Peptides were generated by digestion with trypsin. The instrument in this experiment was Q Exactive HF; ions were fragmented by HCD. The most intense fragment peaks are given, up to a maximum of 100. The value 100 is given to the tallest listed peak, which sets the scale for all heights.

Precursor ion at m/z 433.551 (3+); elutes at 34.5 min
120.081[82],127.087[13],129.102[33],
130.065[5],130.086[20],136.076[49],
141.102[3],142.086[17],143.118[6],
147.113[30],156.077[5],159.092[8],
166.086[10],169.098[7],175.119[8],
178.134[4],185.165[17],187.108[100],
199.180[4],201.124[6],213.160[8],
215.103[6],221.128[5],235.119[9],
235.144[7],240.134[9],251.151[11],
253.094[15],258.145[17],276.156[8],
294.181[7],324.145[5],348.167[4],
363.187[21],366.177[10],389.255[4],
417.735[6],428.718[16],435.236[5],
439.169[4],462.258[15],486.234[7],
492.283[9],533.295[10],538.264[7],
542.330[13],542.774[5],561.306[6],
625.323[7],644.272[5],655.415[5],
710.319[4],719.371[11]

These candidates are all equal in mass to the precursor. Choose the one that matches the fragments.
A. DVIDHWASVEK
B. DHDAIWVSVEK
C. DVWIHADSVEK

A

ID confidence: confident, 99%
Assigned peaks: 129.102 is y(1)-H2O+, 130.086 is y(1)-NH3+, 147.113 is y(1)+, 159.092 is W immonium, 187.108 is a(2)+, 215.103 is b(2)+, 258.145 is y(2)-H2O+, 276.156 is y(2)+, 366.177 is internal IDH, 428.718 is y(7)++, 462.258 is y(4)+, 486.234 is y(8)++, 533.295 is y(5)+, 542.774 is y(9)++, 719.371 is y(6)+